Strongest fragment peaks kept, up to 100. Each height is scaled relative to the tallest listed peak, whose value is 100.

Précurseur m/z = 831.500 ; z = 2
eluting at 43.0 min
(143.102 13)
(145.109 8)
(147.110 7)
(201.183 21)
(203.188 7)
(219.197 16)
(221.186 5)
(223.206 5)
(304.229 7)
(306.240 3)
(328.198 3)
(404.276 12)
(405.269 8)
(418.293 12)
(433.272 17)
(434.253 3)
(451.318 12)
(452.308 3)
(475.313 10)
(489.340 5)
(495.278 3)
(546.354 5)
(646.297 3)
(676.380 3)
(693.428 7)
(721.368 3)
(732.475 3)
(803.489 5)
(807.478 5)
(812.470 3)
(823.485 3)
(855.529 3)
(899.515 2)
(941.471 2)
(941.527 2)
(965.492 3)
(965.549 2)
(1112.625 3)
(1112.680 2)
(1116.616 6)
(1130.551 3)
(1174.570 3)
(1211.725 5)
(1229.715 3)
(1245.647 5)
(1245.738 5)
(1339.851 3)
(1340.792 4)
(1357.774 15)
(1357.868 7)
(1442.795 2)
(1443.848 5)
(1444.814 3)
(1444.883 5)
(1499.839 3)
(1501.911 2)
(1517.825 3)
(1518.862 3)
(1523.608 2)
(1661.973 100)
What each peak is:
m/z 451.32: y1
m/z 855.53: y5
m/z 1116.62: y7
m/z 1229.72: y8
m/z 433.27: b1
m/z 546.35: b2
m/z 693.43: b3
m/z 807.48: b4
m/z 965.55: b6
m/z 1112.63: b7
m/z 1211.73: y8-H2O
m/z 405.27: a1
Suggested sequence: (+304.21)-QIFNGTFVK(+304.21), 99%
Modified residues: an iTRAQ 8-plex tag on the N-terminus and an iTRAQ 8-plex tag on K9; Molecular formula: C64[13C]14H124N18[15N]2O19; Monoisotopic mass: 1660.9762 Da; Share of listed intensity explained: 18%; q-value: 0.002; Observed mass: 1660.985 Da

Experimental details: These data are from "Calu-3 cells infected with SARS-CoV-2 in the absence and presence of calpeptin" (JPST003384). Sample from Homo sapiens. Experimental condition: strain: Calu-3; material: cells. Protease: trypsin. Acquired on TripleTOF 5600.